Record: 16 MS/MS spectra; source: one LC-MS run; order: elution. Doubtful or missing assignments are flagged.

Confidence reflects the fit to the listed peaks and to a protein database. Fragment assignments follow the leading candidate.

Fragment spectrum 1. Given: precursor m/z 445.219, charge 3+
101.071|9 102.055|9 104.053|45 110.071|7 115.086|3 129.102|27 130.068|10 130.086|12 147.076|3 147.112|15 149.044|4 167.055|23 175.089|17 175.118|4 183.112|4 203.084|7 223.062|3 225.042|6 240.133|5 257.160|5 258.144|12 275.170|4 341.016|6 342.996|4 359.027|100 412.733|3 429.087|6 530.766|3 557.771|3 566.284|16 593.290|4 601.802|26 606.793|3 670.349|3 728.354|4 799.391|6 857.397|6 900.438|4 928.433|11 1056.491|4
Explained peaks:
y1	147.112
y2	275.170
y8++	530.766
y9++	566.284
y10++	601.802
b2	203.084
y1-H2O	129.102
y1-NH3	130.086
y2-H2O	257.160
y2-NH3	258.144
y9-NH3++	557.771
y10-NH3++	593.290
a2	175.089
imm(Q)	101.071
imm(E)	102.055
imm(M)	104.053
Top hit: MAALREEEEQK
Probability: 99%
Modified residues: none; Intensity explained: 48%

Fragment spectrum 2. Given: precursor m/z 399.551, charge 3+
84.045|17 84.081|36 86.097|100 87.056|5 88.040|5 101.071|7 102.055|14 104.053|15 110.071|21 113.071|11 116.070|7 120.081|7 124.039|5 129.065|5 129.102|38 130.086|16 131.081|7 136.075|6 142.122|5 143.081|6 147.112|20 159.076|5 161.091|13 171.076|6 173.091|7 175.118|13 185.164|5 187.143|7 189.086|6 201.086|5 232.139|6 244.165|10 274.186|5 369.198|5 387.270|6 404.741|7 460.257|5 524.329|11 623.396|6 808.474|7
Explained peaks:
y1	175.118
y2	274.186
y3	387.270
y4	524.329
y5	623.396
y7	808.474
y7++	404.741
b2	189.086
y8-H2O++	460.257
b2-H2O	171.076
a2	161.091
SA-CO internal	131.081
SA internal	159.076
AE-CO internal	173.091
AE internal	201.086
imm(E-H2O)	84.045
imm(L/I)	86.097
imm(Q)	101.071
imm(E)	102.055
imm(H)	110.071
Top hit: TSAEGQVHIVR
Probability: 99%
Modified residues: none; Intensity explained: 55%; Source protein: Spectrin repeat containing, nuclear envelope family member 3 (SYNE3, A0A671XAG0)

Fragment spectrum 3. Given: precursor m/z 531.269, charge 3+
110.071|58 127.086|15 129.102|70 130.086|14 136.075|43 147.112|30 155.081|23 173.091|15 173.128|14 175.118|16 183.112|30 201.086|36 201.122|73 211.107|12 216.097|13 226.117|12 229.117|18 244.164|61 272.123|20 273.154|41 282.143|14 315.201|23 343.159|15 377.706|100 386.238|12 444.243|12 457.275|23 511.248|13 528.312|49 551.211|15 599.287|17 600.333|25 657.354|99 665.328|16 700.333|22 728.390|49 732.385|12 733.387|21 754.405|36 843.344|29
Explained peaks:
y1	175.118
y5	599.287
y6	700.333
b6	665.328
imm(H)	110.071
Top hit: HQITNANLTGHTER
Probability: 90%
Modified residues: none; Intensity explained: 11%; Source protein: Ribosomal protein S6 kinase (RPS6KA4, A0A671U5U8)

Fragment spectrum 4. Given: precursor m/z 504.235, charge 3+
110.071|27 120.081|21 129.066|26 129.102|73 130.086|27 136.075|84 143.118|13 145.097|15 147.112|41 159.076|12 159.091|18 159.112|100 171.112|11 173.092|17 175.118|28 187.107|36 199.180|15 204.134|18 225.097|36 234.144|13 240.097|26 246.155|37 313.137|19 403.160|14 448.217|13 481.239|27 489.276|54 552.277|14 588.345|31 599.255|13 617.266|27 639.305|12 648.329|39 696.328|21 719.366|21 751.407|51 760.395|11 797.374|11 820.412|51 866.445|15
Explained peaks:
y1	147.112
y2	204.134
y5	481.239
y6	552.277
y7	639.305
y8	696.328
y9	797.374
b2	225.097
b6	617.266
y1-H2O	129.102
y1-NH3	130.086
y2-NH3	187.107
b6-H2O	599.255
imm(H)	110.071
imm(F)	120.081
imm(Y)	136.075
Top hit: SHTSFGPTGSAGGYGK
Probability: 99%
Modified residues: none; Intensity explained: 43%; Source protein: ATP-dependent RNA helicase DDX42 (DDX42, A0A671YEZ9)

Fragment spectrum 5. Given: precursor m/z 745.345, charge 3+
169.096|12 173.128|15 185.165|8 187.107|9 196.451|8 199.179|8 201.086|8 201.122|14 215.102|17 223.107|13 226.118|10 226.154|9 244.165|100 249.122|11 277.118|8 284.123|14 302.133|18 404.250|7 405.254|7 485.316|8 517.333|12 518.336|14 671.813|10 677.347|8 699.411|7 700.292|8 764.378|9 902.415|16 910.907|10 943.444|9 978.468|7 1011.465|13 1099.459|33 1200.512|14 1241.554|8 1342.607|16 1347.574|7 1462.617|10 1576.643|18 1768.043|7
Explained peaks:
y2	244.165
y8	943.444
y12	1342.607
y12++	671.813
b2	215.102
b3	302.133
y2-H2O	226.154
b3-H2O	284.123
a2	187.107
PSREDD internal	700.292
Top hit: VDSIDNFTPSNTPSREDDPK
Probability: 90%
Modified residues: none; Intensity explained: 39%; Source protein: Serine/threonine-protein kinase MRCK alpha (CDC42BPA, A0A671WQL0)

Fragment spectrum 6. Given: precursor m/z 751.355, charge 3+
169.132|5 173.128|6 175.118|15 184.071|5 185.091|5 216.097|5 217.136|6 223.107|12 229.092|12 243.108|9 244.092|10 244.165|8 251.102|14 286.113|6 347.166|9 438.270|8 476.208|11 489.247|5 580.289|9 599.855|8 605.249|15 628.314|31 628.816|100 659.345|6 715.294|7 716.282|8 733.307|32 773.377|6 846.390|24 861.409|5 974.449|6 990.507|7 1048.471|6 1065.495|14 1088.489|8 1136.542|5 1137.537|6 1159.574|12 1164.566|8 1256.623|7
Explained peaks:
y1	175.118
y3	347.166
y4	476.208
y5	605.249
y6	733.307
y7	846.390
y8	974.449
y9	1088.489
b2	229.092
b3	286.113
b10	1065.495
b11	1164.566
y6-H2O	715.294
y6-NH3	716.282
b10-NH3	1048.471
Top hit: NNGLLAHESEVNQLQEEGDR
Probability: 99%
Modified residues: none; Intensity explained: 37%; Source protein: Envoplakin-like (LOC115575925, A0A671U1Y1)

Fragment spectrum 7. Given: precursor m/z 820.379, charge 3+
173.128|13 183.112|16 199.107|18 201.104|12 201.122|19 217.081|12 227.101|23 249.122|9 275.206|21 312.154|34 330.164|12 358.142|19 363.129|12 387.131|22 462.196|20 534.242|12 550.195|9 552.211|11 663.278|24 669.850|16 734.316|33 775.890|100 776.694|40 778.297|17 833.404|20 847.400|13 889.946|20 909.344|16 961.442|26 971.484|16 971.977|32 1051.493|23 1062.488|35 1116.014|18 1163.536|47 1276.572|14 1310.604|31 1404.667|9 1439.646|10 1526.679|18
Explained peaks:
y2	275.206
y12++	669.850
y14++	775.890
y15++	833.404
y16++	889.946
y17++	971.484
y18++	1051.493
y19++	1116.014
y20+++	776.694
b3	358.142
b7	909.344
a2	201.104
PEC[Carbamidomethyl] internal	387.131
PEC[Carbamidomethyl]Y internal	550.195
C[Carbamidomethyl]YLD internal	552.211
PEC[Carbamidomethyl]YL internal	663.278
y17++ isotope	971.977
Top hit: MPEC[Carbamidomethyl]YLDPDTERDASYGALKK
Probability: 90%
Modified residues: carbamidomethylation on C4; Intensity explained: 48%; Source protein: Desmoplakin b (LOC115591463, A0A671W225)

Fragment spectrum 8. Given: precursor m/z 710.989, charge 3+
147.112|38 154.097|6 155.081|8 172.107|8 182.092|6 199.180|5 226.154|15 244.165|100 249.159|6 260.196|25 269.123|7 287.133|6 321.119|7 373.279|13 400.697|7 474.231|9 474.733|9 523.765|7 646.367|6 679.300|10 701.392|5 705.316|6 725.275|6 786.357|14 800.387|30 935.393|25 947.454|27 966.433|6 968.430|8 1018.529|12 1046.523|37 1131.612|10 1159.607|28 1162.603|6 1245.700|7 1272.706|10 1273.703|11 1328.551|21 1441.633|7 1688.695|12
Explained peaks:
y1	147.112
y2	244.165
y8	968.430
y13++	786.357
y16++	966.433
b3	287.133
y2-H2O	226.154
b2-H2O	182.092
b3-H2O	269.123
b12-H2O++	679.300
b16-H2O++	935.393
a2	172.107
p-NH3+++	705.316
PDFSYD internal	725.275
Top hit: QASC[Carbamidomethyl]LGFNREPDFSYDPK
Probability: 90%
Modified residues: carbamidomethylation on C4; Intensity explained: 43%; Source protein: Uncharacterized LOC115577661 (LOC115577661, A0A671USF7)
Another precursor seems to contribute: RATVENEFVLLK, charge 2, m/z 709.90; its peaks: y2 260.196, y3 373.279, b7 800.387, b8 947.454, b9 1046.523, b10 1159.607

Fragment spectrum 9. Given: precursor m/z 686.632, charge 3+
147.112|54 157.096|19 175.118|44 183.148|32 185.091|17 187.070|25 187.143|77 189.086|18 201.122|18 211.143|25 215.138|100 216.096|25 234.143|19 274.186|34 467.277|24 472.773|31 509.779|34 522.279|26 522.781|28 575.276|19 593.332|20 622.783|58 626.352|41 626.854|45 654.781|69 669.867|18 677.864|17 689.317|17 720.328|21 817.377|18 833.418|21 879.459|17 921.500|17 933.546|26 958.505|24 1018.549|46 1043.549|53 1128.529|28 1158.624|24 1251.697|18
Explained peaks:
y1	175.118
y2	274.186
y5	575.276
y6	689.317
y7	817.377
Top hit: YSQELQTMMEQNADDVR
Probability: 90%
Modified residues: none; Intensity explained: 10%; Source protein: Apolipoprotein Ea (A0A671Z2J6)

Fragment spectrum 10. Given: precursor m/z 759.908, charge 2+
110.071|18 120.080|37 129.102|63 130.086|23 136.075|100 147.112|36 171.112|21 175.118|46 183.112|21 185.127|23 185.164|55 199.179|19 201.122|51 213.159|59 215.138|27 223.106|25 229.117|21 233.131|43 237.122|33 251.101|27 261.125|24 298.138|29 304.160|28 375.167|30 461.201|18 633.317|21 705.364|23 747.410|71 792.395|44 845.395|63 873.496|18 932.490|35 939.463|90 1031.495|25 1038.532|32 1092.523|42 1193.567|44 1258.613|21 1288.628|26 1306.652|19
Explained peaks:
y1	175.118
y6	747.410
y8	932.490
y9	1092.523
y10	1193.567
y11	1306.652
b2	213.159
a2	185.164
LTC[Carbamidomethyl] internal	375.167
imm(F)	120.080
Top hit: VILTC[Carbamidomethyl]GQPFQSLR
Probability: 99%
Modified residues: carbamidomethylation on C5; Intensity explained: 30%; Source protein: Exonuclease 3'-5' domain containing 3 (exd3, A0A671WCT5)

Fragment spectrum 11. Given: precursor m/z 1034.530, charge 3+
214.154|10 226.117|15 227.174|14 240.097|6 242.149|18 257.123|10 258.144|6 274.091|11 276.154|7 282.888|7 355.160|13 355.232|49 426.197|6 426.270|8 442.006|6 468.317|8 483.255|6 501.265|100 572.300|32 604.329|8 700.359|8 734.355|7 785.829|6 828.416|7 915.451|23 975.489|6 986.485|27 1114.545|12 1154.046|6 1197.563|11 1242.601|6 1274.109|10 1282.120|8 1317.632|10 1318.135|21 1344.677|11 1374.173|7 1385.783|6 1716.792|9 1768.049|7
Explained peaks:
y2	276.154
y4	501.265
y5	572.300
y6	700.359
y7	828.416
y8	915.451
y9	986.485
y10	1114.545
y11	1242.601
y16	1716.792
y25++	1282.120
y26++	1317.632
y27++	1374.173
b2	227.174
b3	355.232
b4	468.317
b14	1385.783
y2-H2O	258.144
y4-H2O	483.255
LQ-CO internal	214.154
PQ internal	226.117
LQ internal	242.149
QQ internal	257.123
PQE internal	355.160
APQE internal	426.197
LQIA internal	426.270
y26++ isotope	1318.135
Top hit: LLQIAGISPHGNALGASMQQQASQQAPQEK
Probability: 90%
Modified residues: none; Intensity explained: 81%; Source protein: ATP-dependent clpX-like chaperone, mitochondrial (CLPX, A0A671V6I4)

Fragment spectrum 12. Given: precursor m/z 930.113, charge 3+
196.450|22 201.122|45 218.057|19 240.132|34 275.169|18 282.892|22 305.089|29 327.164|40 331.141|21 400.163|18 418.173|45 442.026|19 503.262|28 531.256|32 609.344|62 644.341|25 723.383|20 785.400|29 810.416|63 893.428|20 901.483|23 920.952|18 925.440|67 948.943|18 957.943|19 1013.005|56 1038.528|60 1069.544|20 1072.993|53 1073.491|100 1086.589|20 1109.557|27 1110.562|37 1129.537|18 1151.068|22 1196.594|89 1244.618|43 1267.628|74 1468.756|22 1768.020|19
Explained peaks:
y5	609.344
y6	723.383
y7	810.416
y8	925.440
y9	1038.528
y10	1109.557
y11	1196.594
y12	1267.628
y17++	893.428
y18++	957.943
y20++	1072.993
y21++	1129.537
b2	201.122
b4	418.173
b5	531.256
b6	644.341
y18-H2O++	948.943
b3-H2O	240.132
b4-H2O	400.163
a5	503.262
GC[Carbamidomethyl] internal	218.057
SGC[Carbamidomethyl] internal	305.089
GC[Carbamidomethyl]L internal	331.141
y20++ isotope	1073.491
y10 isotope	1110.562
Top hit: LSGC[Carbamidomethyl]LITEEGC[Carbamidomethyl]TSLASALDSNPSHLR
Probability: 99%
Modified residues: carbamidomethylation on C4 and carbamidomethylation on C11; Intensity explained: 72%

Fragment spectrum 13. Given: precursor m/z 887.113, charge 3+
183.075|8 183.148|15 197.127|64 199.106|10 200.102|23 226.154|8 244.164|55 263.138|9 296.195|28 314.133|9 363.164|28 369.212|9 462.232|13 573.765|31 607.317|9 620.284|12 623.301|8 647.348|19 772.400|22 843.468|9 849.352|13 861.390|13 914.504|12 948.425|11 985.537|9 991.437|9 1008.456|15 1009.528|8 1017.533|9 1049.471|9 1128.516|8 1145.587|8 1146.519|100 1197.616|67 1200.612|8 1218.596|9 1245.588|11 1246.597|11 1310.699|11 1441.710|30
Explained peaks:
y5	620.284
y7	849.352
y8	948.425
y9	1049.471
y10	1146.519
y10++	573.765
y11	1245.588
y11++	623.301
y13	1441.710
y10-H2O	1128.516
b2-H2O	197.127
PT internal	199.106
PVV internal	296.195
y11 isotope	1246.597
Top hit: LTRESGTDFPIPVVPTVNDNETEK at M+1
Probability: 90%
Modified residues: none; Intensity explained: 45%

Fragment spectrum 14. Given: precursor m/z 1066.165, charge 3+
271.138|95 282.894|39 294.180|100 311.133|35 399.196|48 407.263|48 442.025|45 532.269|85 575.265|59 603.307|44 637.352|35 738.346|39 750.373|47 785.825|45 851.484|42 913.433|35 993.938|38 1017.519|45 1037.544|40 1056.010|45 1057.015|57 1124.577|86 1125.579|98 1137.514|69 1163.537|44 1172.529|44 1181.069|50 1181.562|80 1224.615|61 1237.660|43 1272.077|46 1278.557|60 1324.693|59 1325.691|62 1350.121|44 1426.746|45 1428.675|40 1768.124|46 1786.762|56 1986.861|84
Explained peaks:
y10	1172.529
y16	1786.762
y18	1986.861
y18++	993.938
y23++	1272.077
y25++	1350.121
b3	271.138
b5	399.196
Top hit: AAQAGVGVGDWVVSIDNANAEDMTHVEAQNK
Probability: 60%

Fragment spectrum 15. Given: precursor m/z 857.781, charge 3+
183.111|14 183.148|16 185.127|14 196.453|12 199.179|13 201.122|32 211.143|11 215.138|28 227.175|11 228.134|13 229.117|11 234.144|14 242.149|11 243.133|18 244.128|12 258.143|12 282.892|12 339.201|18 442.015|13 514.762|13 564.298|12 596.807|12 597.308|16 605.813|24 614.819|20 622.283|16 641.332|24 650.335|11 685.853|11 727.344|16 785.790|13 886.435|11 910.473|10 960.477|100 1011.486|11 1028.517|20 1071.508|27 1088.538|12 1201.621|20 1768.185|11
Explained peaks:
y2	234.144
y6	622.283
y9	960.477
y10	1088.538
y11	1201.621
b7	886.435
b9	1028.517
b9++	514.762
b10++	564.298
b11++	614.819
b12++	650.335
b13++	685.853
y10-NH3	1071.508
b9-NH3	1011.486
b11-H2O++	605.813
b12-H2O++	641.332
VT-H2O internal	183.111
PL-CO internal	183.148
AL internal	185.127
VT internal	201.122
PL internal	211.143
LE-CO internal	215.138
LD internal	229.117
LQ internal	242.149
LE internal	243.133
TAA internal	244.128
LQP internal	339.201
Top hit: QMLERLDAAVTAALQPLQAAMDSK
Probability: 90%
Modified residues: none; Intensity explained: 76%; Source protein: Cysteine--tRNA ligase, cytoplasmic (CARS1, A0A671X7Q2)

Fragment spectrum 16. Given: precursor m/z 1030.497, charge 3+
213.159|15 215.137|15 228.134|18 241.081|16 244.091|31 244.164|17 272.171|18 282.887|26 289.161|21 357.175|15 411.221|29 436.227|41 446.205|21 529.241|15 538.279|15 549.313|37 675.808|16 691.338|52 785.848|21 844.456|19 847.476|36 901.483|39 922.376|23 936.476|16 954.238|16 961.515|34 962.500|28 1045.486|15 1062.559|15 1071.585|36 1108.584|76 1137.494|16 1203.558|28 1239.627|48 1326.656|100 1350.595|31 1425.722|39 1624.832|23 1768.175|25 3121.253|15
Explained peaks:
y2	289.161
y3	436.227
y4	549.313
y7	847.476
y8	961.515
y9	1108.584
y10	1239.627
y11	1326.656
y12	1425.722
y14	1624.832
b5	446.205
b6-H2O	529.241
VQ internal	228.134
PLEA internal	411.221
Top hit: GMGTVTFDM[Oxidation]PLEAVQAVSMFNGQLLFNR
Probability: 90%
Modified residues: oxidation on M9; Intensity explained: 48%; Source protein: Heterogeneous nuclear ribonucleoprotein M (HNRNPM, A0A671YYM3)

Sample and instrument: Organism(s): Sparus aurata. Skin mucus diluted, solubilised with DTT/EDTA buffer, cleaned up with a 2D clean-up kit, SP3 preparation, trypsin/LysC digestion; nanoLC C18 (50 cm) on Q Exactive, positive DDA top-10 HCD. The sample: material: skin mucus; treatment: hypoxia. Protease: trypsin. Acquisition instrument: Q Exactive.